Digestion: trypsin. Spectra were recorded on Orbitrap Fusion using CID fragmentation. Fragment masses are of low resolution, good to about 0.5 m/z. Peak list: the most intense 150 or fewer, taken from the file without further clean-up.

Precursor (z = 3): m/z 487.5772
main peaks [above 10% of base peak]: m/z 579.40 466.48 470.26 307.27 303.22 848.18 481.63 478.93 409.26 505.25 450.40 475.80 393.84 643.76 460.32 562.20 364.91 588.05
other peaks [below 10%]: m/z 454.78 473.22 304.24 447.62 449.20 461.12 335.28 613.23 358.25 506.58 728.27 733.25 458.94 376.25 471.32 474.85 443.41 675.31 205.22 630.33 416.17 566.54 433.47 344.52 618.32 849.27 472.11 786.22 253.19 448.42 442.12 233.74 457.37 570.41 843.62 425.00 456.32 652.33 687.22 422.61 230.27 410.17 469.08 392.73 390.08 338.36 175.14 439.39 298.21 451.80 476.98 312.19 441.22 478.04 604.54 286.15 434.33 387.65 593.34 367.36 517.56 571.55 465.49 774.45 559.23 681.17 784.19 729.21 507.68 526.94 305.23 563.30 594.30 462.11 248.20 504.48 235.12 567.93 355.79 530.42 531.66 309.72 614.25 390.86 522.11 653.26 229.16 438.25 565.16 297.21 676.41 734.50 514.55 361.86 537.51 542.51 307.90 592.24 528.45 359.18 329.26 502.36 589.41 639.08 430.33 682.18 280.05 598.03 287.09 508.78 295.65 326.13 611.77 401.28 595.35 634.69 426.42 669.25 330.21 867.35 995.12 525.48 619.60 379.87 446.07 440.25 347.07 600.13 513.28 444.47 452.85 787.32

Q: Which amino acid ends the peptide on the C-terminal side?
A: Arginine, symbol R.

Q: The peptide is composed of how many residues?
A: A total of 10 residues.

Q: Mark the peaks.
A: y1 at 175.14; y2 at 312.19; y3 at 409.26; y4 at 466.48; y5 at 613.23; y5++ at 307.27; y6 at 728.27; y6++ at 364.91; y8++ at 478.93; b1 at 358.25; b2 at 505.25; b3 at 618.32; b5 at 848.18; b9++ at 643.76; y4-NH3 at 449.20; prec-H2O+++ at 481.63; b1 13C at 359.18; y3 13C at 410.17; y5 13C at 614.25; y6 13C at 729.21; b5 13C at 849.27

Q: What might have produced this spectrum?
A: (+229.16)-QM(+15.99)LDDFGPHR - secure, 99%

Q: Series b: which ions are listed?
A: b1, b2, b3, b5 and b9.

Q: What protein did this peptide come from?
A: Uroporphyrinogen decarboxylase (UROD, P06132), residues 323 to 332.